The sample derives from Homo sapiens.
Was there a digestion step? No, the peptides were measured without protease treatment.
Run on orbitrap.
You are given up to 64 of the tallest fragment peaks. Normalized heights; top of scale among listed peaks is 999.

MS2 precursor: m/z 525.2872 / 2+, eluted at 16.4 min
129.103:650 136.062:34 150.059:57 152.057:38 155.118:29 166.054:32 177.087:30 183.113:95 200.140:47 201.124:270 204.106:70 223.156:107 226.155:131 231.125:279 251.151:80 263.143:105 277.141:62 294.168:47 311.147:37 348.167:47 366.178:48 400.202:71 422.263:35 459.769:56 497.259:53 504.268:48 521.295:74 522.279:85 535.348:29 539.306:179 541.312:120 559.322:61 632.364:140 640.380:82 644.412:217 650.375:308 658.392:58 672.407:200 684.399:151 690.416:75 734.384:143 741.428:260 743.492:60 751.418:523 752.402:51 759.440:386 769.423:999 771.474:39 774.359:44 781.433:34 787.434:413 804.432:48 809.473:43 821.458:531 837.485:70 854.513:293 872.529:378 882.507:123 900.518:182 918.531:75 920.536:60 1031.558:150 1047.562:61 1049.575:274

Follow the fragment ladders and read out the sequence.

At charge 2+, a precursor m/z of 525.2872 gives a neutral mass of 1048.560 Da.

y ladder from the C-terminus, baseline water + proton = 19.018:
y1 150.059: +131.041 = M
y2 263.143: +113.084 = L/I
y3 400.202: +137.059 = H
y5 684.399: +284.197 = a gap that could be K + R
y6 821.458: +137.059 = H
What is left from the last y ion to MH+: 228.11 = a gap that could be D + L/I, or E + V, or M + P

b series read N-terminus first; origin at a proton (1.007):
b? 366.178: +365.171 = residues left unassigned
b? 522.279: +156.101 = R
b? 650.375: +128.096 = K
b? 787.434: +137.059 = H
b? 900.518: +113.084 = L/I
From: last b ion; to: whole peptide (MH+ - H2O); difference: 131.04 = M

Putting the steps together: {228.11}HRKHLM. This is not a full sequence. L stands for leucine or isoleucine, which have the same mass.

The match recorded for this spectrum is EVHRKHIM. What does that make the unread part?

228.11: EV, 228.111 by calculation
The whole peptide comes to 1048.560 Da, against 1048.560 measured.

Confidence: 99%
Ions assigned: {"150.059": "y_1", "201.124": "a_2", "263.143": "y_2", "348.167": "b_3-H2O", "366.178": "b_3", "400.202": "y_3", "422.263": "int HRK", "504.268": "b_4-H2O", "522.279": "b_4", "535.348": "int RKHI", "559.322": "int HRKH", "632.364": "b_5-H2O", "650.375": "b_5", "684.399": "y_5", "759.440": "a_6", "769.423": "b_6-H2O", "787.434": "b_6", "804.432": "y_6-NH3", "821.458": "y_6", "872.529": "a_7", "882.507": "b_7-H2O", "900.518": "b_7", "1049.575": "prec"}